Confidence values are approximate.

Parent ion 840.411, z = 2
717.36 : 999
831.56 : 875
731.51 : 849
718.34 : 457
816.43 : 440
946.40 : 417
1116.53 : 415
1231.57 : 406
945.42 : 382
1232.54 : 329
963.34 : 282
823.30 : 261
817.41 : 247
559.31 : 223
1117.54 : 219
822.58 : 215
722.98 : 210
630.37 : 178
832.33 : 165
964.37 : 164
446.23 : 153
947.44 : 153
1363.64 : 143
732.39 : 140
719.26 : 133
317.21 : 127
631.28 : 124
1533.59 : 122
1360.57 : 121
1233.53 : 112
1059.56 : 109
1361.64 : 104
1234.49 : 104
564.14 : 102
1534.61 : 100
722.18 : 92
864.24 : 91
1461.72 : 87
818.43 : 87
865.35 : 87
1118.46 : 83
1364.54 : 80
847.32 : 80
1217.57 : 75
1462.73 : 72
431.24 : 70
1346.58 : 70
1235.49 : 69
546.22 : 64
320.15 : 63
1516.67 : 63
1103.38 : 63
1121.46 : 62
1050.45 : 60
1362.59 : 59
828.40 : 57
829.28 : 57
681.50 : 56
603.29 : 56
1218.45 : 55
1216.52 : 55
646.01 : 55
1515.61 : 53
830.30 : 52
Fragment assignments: y3 at 317.21, y4 at 446.23, y5 at 559.31, y6 at 630.37, y7 at 717.36, y8 at 816.43, y9 at 945.42, y10 at 1059.56, y11 at 1116.53, y12 at 1231.57, y13 at 1360.57, y14 at 1461.72, y14++ at 731.51, b3 at 320.15, b5 at 564.14, b8 at 864.24, b9 at 963.34, b10 at 1050.45, b11 at 1121.46, b13 at 1363.64, b15 at 1533.59, b4-H2O at 431.24, b5-H2O at 546.22, b6-H2O at 603.29, b8-NH3 at 847.32, b11-H2O at 1103.38, b12-H2O at 1216.52, b12-NH3 at 1217.57, b13-NH3 at 1346.58, b15-H2O at 1515.61, b15-NH3 at 1516.67, p-H2O++ at 831.56, y7 isotope at 718.34, y8 isotope at 817.41, b9 isotope at 964.37, y11 isotope at 1117.54, b12-NH3 isotope at 1218.45, y12 isotope at 1232.54, y13 isotope at 1361.64, b13 isotope at 1364.54, y14 isotope at 1462.73, b15 isotope at 1534.61
Shortlist: {"AFTEDGNEVSALEGLK": "confident"}
Modified residues: none
Formula: C72H114N18O28
Matched intensity: 76%
Backbone bonds with an ion: 13 of 15
Taxon: Ceratopteris richardii
Neutral mass: 1678.807 Da

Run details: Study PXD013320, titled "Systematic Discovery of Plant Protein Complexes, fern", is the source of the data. The sample was prepared from Ceratopteris richardii. The protease here was trypsin. What were the spectra measured on? Orbitrap Fusion. MS2 resolution: low (0.5 m/z tolerance).